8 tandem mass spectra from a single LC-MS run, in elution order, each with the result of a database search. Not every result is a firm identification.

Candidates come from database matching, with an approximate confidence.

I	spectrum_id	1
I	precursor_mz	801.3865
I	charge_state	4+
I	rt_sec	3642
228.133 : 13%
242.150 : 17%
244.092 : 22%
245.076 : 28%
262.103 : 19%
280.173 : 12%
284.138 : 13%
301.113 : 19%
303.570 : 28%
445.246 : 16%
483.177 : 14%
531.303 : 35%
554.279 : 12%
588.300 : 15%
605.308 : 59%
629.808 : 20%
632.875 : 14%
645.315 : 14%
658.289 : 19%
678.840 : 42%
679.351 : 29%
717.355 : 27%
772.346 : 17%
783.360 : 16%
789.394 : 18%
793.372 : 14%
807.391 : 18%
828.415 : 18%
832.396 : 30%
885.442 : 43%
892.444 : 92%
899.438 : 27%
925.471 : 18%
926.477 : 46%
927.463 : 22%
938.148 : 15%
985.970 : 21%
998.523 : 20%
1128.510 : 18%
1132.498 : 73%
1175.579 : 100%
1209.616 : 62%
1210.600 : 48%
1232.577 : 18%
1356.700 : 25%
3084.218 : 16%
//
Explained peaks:
301.113	int(DQG)
445.246	y4
531.303	b5
605.308	y11²⁺
678.840	y12²⁺
717.355	b7
789.394	y7
832.396	b8
885.442	y16²⁺
926.477	y8
1132.498	b11
1209.616	y11
1356.700	y12
Possible peptides:
* RGGFLGEDQGDVAEDGQLFPSVHC(pam)AVQAAR with an M+2 precursor - 85%
* none of these - 15%
Theoretical neutral mass: 3199.5105 Da | Backbone bonds with an ion: 10 of 29 | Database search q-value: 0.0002

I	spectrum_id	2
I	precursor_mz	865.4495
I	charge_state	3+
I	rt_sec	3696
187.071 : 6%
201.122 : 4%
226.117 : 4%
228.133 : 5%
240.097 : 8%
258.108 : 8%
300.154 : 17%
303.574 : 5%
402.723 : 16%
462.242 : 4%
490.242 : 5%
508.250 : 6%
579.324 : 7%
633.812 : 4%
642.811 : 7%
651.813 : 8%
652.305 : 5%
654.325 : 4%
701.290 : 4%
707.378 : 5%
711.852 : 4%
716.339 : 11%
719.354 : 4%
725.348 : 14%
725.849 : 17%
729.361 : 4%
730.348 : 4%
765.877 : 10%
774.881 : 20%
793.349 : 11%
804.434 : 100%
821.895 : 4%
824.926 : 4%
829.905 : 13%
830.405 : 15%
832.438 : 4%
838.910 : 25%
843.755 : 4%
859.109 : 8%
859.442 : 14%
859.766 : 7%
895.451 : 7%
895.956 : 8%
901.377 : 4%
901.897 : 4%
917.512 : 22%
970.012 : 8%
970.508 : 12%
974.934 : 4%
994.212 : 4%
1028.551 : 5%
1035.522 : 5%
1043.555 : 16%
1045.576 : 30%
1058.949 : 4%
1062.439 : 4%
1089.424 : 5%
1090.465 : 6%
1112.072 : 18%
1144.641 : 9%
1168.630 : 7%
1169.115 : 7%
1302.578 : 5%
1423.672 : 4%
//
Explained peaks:
226.117	int(PQ)
228.133	int(VQ)
240.097	b2-H2O
258.108	b2
402.723	y6²⁺
490.242	b4-H2O
508.250	b4
579.324	y4
642.811	b11-H2O²⁺
651.813	b11²⁺
707.378	y5
716.339	b12-H2O²⁺
725.348	b12²⁺
725.849	b12²⁺ isotope
765.877	b13-H2O²⁺
774.881	b13²⁺
804.434	y6
829.905	b14-H2O²⁺
830.405	b14-H2O²⁺ isotope
838.910	b14²⁺
859.109	prec-H2O³⁺
859.442	prec-NH3³⁺
895.451	b15²⁺
895.956	b15²⁺ isotope
917.512	y7
970.012	y16²⁺
970.508	y16²⁺ isotope
1028.551	y8-NH3
1045.576	y8
1112.072	y18²⁺
1144.641	y9
Possible peptides:
* EQLHFGRPSSYFVQLPQYIQR with an M+1 precursor - 99%
Theoretical neutral mass: 2592.3237 Da | Backbone bonds with an ion: 11 of 20 | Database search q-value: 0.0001

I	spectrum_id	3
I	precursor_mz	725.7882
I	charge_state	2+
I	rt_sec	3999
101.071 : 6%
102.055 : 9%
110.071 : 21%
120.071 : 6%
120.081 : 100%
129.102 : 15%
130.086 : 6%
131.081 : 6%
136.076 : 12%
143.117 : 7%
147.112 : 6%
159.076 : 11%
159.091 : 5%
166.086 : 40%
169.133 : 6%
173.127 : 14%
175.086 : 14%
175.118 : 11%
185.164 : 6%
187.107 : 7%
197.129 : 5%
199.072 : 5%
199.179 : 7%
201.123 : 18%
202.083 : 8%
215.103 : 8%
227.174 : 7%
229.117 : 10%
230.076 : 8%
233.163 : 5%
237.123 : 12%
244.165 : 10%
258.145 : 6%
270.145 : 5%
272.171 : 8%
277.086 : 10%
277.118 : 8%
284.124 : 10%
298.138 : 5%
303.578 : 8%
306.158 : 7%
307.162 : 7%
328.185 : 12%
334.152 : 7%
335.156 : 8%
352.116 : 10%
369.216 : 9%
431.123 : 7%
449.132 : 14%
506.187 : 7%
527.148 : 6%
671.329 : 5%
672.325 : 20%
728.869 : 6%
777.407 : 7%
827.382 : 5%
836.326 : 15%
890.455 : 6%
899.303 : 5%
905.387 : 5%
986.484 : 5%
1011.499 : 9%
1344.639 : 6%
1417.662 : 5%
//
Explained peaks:
102.055	E immonium
120.081	F immonium
166.086	y1
173.127	a2
201.123	b2
237.123	y2
352.116	b3
449.132	int(EM(ox)GD)
527.148	int(C(triox)VEM(ox))
899.303	b8
Possible peptides:
* TVC(triox)VEM(ox)GDVESAF - 40%
* none of these - 60%

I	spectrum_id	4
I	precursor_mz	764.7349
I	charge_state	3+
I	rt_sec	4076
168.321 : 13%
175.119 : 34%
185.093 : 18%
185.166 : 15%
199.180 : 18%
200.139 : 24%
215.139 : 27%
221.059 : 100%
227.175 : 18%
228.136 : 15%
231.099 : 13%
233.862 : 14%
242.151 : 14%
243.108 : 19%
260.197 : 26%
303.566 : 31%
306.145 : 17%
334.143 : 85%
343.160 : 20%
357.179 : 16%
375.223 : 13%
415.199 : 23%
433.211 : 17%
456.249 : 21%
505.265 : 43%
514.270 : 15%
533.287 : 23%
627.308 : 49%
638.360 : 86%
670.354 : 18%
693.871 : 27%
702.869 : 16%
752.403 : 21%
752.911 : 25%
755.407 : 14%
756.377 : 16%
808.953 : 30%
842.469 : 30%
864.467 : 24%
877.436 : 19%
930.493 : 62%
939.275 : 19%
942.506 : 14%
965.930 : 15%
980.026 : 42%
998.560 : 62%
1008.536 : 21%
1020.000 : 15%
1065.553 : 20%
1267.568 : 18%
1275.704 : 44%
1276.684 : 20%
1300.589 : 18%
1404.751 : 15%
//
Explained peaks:
175.119	y1
221.059	b2
242.151	int(QL)
306.145	a3
334.143	b3
343.160	int(VDQ)
357.179	int(DQL)
415.199	b4-H2O
433.211	b4
456.249	y8²⁺
533.287	y10²⁺
627.308	y5
638.360	y12²⁺
693.871	y13-H2O²⁺
702.869	y13²⁺
752.403	y14²⁺
752.911	y14²⁺ isotope
755.407	y6
808.953	y15²⁺
864.467	y16-NH3²⁺
930.493	b18²⁺
980.026	y18²⁺
1008.536	y9
1065.553	y10
1275.704	y12
1404.751	y13
Possible peptides:
* M(diox)GLVDQLVEPLGPGVKPPEER - 85%
* none of these - 15%
Theoretical neutral mass: 2291.1831 Da | Backbone bonds with an ion: 14 of 20 | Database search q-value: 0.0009

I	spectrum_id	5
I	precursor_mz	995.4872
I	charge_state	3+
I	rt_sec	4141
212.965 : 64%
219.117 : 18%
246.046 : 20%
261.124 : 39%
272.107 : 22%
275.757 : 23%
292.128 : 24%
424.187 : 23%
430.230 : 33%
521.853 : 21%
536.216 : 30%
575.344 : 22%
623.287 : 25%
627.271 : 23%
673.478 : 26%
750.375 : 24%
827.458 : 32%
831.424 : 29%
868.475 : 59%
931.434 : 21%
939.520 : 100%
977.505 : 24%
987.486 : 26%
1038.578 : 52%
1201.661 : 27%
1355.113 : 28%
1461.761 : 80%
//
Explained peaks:
261.124	int(PY)
272.107	int(PC(pam))
424.187	int(PYY)
430.230	y4
536.216	int(TPC(pam)Y)
627.271	b6-H2O
868.475	y8
939.520	y9
987.486	b9
1038.578	y10
1201.661	y11
1461.761	y13
Possible peptides:
* ETTQNALQTPC(pam)YTPYYVAPEVLGPEK with an M+1 precursor - 90%
Theoretical neutral mass: 2982.4321 Da | Backbone bonds with an ion: 7 of 25 | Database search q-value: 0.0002

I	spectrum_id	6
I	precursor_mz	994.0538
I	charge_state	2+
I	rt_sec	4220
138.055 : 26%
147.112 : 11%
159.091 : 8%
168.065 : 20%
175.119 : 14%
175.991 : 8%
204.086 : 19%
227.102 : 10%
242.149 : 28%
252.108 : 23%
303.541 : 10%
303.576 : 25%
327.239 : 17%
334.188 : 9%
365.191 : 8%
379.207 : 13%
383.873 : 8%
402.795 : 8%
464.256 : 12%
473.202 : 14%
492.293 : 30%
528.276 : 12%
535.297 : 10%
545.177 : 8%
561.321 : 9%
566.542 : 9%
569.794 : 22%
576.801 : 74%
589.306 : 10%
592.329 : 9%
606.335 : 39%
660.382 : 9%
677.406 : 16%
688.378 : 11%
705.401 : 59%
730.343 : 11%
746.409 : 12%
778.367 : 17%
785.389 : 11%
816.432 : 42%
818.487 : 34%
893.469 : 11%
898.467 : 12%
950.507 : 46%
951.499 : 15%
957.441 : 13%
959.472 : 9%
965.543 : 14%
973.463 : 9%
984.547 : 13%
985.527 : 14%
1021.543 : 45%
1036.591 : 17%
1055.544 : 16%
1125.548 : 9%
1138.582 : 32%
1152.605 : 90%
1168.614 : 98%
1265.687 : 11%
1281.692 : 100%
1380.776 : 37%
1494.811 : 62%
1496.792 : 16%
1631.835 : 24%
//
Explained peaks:
175.119	y1
242.149	b3
252.108	int(HN)
365.191	int(IHN)
379.207	int(GAIH)
492.293	b5
589.306	b6-NH3
606.335	b6
677.406	a7
688.378	b7-NH3
705.401	b7
746.409	y8
816.432	y16²⁺
818.487	b8
893.469	y9
950.507	y10
965.543	b9
984.547	prec-H2O²⁺
1021.543	y11
1036.591	b10
1168.614	y12
1281.692	y13
1380.776	y14
1494.811	y15
1631.835	y16
Possible peptides:
* IGAIHNVIFAGFSVGSLAGR with an M+1 precursor - 99%
Theoretical neutral mass: 1985.0847 Da | Backbone bonds with an ion: 11 of 19 | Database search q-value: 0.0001

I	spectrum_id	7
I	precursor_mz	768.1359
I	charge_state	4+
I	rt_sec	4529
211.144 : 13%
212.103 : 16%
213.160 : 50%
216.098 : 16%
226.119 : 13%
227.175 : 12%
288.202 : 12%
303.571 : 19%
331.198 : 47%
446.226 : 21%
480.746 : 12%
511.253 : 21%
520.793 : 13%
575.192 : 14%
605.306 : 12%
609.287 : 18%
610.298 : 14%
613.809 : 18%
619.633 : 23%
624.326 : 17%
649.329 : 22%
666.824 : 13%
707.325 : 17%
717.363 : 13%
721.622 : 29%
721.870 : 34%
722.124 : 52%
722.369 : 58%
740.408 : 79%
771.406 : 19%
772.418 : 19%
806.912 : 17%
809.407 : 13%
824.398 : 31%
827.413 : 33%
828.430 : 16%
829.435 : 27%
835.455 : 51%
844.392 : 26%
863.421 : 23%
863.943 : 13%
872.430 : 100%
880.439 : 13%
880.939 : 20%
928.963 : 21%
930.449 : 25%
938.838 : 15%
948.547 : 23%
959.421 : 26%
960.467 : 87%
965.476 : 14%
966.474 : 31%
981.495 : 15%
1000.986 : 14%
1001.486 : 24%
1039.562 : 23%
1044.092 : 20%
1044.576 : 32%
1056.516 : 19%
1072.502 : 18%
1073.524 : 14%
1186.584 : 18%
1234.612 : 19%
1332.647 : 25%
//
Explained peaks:
213.160	b2
666.824	y10²⁺
707.325	y5
809.407	b8-H2O
827.413	b8
844.392	y6
863.421	y14-H2O²⁺
872.430	y14²⁺
959.421	y7
965.476	y16²⁺
1000.986	y17²⁺
1001.486	y17²⁺ isotope
1056.516	y18-NH3²⁺
1072.502	y8
1332.647	y10
Possible peptides:
* VIVTNENGLQAADPNSIFLIDHAWTC(pam)R with an M+1 precursor - 65%
* VIVTNEN(deam)GLQAADPNSIFLIDHAWTC(pam)R - 20%
* none of these - 15%
The extra dalton could be deamidation or an isotope peak.

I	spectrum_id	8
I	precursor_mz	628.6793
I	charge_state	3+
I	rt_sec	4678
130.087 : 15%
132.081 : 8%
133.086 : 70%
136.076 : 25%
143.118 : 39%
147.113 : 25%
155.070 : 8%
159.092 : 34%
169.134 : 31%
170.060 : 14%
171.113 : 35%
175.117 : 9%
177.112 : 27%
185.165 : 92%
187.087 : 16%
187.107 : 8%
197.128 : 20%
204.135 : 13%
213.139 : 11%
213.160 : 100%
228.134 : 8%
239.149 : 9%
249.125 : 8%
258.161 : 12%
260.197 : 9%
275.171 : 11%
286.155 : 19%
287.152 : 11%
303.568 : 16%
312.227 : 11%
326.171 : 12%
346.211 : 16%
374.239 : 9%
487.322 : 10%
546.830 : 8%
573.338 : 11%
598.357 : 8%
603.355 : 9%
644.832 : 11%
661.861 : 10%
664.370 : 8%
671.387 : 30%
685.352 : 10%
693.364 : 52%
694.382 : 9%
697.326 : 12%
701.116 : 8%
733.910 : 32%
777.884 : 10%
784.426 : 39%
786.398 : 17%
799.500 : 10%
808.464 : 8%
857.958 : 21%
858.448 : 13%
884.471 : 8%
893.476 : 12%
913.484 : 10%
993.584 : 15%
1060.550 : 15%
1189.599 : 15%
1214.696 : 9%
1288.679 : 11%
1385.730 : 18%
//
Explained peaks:
130.087	y1-NH3
136.076	Y immonium
147.113	y1
159.092	W immonium
185.165	a2
213.160	b2
260.197	y2
312.227	b3
326.171	int(PVE)
374.239	y3
487.322	y4
644.832	y10²⁺
693.364	y11²⁺
777.884	y12-NH3²⁺
786.398	y12²⁺
1060.550	y8
1189.599	y9
1288.679	y10
1385.730	y11
Possible peptides:
* VLVWPVEYSHWINIK with an M+1 precursor - 99%
Theoretical neutral mass: 1882.0141 Da | Backbone bonds with an ion: 10 of 14 | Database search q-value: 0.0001

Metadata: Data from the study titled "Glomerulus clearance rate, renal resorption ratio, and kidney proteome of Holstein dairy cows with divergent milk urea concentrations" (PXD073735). The origin of the sample is Bos taurus. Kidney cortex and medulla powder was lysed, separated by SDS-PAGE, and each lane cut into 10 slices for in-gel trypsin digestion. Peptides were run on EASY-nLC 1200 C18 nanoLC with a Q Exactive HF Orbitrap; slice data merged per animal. enzyme=trypsin. Tandem mass spectra were obtained on Q Exactive HF.